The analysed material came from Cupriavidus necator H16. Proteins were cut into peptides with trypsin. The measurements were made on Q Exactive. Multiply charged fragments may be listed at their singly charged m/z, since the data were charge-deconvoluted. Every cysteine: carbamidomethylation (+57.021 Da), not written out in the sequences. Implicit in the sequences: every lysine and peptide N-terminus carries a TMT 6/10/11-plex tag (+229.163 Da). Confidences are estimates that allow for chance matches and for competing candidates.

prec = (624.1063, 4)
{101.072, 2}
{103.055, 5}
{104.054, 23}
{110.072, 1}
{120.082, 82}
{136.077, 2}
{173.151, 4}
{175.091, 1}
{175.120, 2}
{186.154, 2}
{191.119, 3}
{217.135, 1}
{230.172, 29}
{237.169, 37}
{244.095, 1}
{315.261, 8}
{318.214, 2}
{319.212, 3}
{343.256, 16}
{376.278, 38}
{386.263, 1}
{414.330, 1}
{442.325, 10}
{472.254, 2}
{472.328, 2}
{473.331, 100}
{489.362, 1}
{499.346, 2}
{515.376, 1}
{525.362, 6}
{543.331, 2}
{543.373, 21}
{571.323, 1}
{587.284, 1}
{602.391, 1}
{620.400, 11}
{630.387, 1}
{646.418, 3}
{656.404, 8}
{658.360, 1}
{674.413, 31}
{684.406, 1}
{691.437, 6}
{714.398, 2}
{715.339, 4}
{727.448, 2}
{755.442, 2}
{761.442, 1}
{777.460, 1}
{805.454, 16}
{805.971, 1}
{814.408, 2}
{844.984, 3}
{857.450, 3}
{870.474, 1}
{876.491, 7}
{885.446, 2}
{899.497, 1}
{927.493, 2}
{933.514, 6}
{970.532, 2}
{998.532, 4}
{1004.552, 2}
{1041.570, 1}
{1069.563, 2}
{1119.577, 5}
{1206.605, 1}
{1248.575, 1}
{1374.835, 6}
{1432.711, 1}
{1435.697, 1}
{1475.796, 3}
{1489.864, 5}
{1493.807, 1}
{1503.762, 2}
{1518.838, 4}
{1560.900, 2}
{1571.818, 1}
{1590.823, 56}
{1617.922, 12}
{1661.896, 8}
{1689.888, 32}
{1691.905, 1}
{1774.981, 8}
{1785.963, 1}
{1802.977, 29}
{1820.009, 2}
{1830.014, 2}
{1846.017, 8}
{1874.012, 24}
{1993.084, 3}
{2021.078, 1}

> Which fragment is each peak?
Imm-M	104.05
Imm-F	120.08
whole tag	230.17
y_2 2+	237.17
internal GAD	244.10
a_1	315.26
b_1	343.26
y_1	376.28
a_2	414.33
b_2	442.33
internal DSIR	472.25
y_2	473.33
a_3	515.38
b_3-H2O	525.36
b_3	543.37
y_3-H2O	602.39
y_3	620.40
a_4	646.42
b_4-H2O	656.40
b_4	674.41
y_4	691.44
a_5	777.46
b_5	805.45
y_14 2+	844.98
b_6	876.49
b_7	933.51
b_8	1004.55
b_9	1119.58
b_10	1206.61
y_10	1374.84
b_12	1475.80
y_11	1489.86
y_12	1560.90
b_13	1590.82
y_13	1617.92
a_14	1661.90
b_14	1689.89
a_15	1774.98
b_15-NH3	1785.96
b_15	1802.98
y_15	1820.01
a_16	1846.02
b_16	1874.01
a_17	1993.08
b_17	2021.08

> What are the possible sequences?
IVTMMAGADSIRDVIAFPK (very high, 99%)